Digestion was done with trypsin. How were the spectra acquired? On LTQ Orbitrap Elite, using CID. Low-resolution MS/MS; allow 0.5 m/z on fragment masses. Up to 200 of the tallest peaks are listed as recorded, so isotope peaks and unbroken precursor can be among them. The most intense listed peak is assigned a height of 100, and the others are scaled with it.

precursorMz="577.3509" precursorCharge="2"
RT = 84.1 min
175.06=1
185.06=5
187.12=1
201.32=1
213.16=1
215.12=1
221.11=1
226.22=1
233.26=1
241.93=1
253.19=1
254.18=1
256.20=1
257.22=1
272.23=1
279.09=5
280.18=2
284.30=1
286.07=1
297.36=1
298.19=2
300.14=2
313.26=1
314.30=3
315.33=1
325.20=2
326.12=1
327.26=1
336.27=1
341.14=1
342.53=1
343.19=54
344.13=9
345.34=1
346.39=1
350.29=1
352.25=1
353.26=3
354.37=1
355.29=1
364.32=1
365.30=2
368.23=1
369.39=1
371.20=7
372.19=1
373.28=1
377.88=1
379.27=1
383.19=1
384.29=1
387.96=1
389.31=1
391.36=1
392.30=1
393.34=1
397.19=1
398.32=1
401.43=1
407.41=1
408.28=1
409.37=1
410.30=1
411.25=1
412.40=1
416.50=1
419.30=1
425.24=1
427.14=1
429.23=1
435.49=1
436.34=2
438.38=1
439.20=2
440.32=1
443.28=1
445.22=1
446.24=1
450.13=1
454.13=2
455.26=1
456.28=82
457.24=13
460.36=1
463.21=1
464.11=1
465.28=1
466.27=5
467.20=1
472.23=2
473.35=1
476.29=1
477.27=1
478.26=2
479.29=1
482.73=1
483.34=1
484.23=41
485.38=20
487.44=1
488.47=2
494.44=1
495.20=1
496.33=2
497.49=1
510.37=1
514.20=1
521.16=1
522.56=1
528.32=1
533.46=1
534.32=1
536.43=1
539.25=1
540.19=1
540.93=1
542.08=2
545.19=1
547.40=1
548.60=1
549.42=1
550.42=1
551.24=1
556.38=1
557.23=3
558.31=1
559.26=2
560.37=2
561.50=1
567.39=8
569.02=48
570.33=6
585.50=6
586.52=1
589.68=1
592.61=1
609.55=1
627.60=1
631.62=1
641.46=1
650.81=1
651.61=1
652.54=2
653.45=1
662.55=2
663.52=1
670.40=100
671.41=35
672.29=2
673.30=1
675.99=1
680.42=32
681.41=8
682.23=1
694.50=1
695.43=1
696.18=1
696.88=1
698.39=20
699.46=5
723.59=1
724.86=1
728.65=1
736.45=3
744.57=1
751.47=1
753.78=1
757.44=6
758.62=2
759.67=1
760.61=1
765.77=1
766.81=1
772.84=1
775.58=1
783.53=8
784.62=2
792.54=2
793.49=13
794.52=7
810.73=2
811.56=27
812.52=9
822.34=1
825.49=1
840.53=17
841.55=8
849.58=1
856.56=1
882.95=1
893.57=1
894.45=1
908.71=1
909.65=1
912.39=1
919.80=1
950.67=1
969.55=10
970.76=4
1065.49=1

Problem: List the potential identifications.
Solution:
1. ALEGITILPAR [99%]

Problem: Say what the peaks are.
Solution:
ion	m/z
y(3)	343.19
y(4)	456.28
y(6)	670.40
y(7)	783.53
y(8)	840.53
y(9)	969.55
b(2)	185.06
b(3)	314.30
b(4)	371.20
b(5)	484.23
b(7)	698.39
b(8)	811.56
y(6)-H2O	652.54
b(4)-H2O	353.26
b(5)-H2O	466.27
b(6)-H2O	567.39
b(7)-H2O	680.42
b(8)-H2O	793.49
a(6)	557.23
b(4)-H2O M+1	354.37
b(4) M+1	372.19
y(4) M+1	457.24
b(5)-H2O M+1	467.20
y(6)-H2O M+1	653.45
y(6) M+1	671.41
b(7)-H2O M+1	681.41
b(7) M+1	699.46
y(7) M+1	784.62
b(8)-H2O M+1	794.52
b(8) M+1	812.52
y(8) M+1	841.55

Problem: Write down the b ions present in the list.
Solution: b2, b3, b4, b5, b7 and b8.

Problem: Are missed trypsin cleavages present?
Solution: No missed sites.